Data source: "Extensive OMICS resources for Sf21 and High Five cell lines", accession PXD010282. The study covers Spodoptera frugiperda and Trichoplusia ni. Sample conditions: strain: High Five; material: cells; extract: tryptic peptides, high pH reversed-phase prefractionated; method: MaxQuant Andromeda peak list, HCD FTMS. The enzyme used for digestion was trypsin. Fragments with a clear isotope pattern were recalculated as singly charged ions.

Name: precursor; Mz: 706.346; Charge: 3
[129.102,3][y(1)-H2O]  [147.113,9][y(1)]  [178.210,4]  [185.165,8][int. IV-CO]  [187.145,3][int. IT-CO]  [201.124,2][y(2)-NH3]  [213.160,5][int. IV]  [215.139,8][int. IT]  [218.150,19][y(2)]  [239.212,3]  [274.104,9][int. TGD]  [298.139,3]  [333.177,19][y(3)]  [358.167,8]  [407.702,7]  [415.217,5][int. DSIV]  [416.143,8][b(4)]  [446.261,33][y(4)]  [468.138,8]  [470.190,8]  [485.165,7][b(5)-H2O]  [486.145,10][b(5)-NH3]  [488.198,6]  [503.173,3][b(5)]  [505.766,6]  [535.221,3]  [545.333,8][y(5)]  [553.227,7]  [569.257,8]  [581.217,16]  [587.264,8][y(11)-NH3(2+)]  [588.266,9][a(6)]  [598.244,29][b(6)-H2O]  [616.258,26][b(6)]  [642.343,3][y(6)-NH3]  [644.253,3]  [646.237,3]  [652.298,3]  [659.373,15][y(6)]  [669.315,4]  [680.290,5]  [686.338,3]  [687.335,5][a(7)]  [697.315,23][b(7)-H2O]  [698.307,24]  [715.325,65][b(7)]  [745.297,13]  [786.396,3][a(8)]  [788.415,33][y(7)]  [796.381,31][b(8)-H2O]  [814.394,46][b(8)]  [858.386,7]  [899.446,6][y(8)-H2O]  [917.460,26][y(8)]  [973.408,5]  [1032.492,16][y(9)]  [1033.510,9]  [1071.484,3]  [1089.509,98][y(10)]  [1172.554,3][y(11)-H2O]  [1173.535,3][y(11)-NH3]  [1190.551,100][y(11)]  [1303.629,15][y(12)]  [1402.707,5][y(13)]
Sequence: QGDDSIVVITGDEENVLDAK
Probability correct: 0.99
PTMs: none | Monoisotopic mass: 2116.0172 Da | Bond coverage: 16 of 19 | Source protein: Vigilin-like (LOC113506981, A0A7E5WZK8) | Protein positions: 1140-1159 | Neutral mass: 2116.016 Da | Stretches of unproven order: Q1-D4